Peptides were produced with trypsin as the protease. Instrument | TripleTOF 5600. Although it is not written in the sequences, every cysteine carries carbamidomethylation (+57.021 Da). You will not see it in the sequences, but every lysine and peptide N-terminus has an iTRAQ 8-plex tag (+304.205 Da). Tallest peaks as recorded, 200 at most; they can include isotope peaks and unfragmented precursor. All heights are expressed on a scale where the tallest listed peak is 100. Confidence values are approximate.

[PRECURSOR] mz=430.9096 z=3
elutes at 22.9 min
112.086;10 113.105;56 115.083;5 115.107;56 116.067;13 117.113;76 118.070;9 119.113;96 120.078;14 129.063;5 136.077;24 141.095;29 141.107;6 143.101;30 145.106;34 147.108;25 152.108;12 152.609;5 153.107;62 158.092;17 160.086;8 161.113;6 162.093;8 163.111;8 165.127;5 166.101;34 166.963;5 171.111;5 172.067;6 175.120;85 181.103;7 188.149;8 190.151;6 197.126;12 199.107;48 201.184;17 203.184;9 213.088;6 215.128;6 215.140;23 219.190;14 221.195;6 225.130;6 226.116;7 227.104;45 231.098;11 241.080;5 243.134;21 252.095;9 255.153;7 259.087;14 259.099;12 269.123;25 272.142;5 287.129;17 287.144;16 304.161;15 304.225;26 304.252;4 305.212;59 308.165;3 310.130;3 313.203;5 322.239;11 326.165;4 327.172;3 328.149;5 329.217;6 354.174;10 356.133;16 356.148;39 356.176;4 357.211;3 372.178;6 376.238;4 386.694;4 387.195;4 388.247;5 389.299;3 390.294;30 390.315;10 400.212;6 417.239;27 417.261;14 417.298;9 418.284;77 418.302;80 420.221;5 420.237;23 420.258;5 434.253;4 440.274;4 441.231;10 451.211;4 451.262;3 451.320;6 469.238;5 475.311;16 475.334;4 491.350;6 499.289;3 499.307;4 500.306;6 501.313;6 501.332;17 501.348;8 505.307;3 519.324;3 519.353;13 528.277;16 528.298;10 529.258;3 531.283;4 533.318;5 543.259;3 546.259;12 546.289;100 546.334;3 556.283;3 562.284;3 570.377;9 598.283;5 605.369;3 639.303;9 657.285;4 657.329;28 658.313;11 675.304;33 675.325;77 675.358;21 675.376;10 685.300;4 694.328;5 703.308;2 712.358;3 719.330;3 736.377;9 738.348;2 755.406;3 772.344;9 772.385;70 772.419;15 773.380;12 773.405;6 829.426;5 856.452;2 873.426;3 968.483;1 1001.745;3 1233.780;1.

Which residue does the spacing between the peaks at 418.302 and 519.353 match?
The spacing of 101.051 matches threonine (T), whose residue mass is 101.048.

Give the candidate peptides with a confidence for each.
#1 LTPEEIER: very high, 99%

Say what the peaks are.
ion	m/z
immonium R-NH3	112.086
reporter ion	113.105
reporter ion	115.107
reporter ion	117.113
reporter ion	119.113
y1-NH3	158.092
y1	175.120
y2-NH3	287.129
y2	304.161
tag ion	305.212
internal TPE	328.149
internal PEE	356.148
internal EEI	372.178
y6²⁺	386.694
y3-NH3	400.212
y3	417.239
b1	418.302
a2	491.350
b2-H2O	501.332
b2	519.353
y4-H2O	528.277
y4-NH3	529.258
y4	546.289
y5-H2O	657.329
y5-NH3	658.313
y5	675.325
y6	772.385
y7	873.426

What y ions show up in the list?
y1, y2, y3, y4, y5, y6 and y7.

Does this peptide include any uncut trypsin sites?
Zero.

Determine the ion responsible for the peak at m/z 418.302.
The m/z 418.302 peak is b1, meaning the first residue (L), charge 1+.

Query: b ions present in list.
b1 and b2.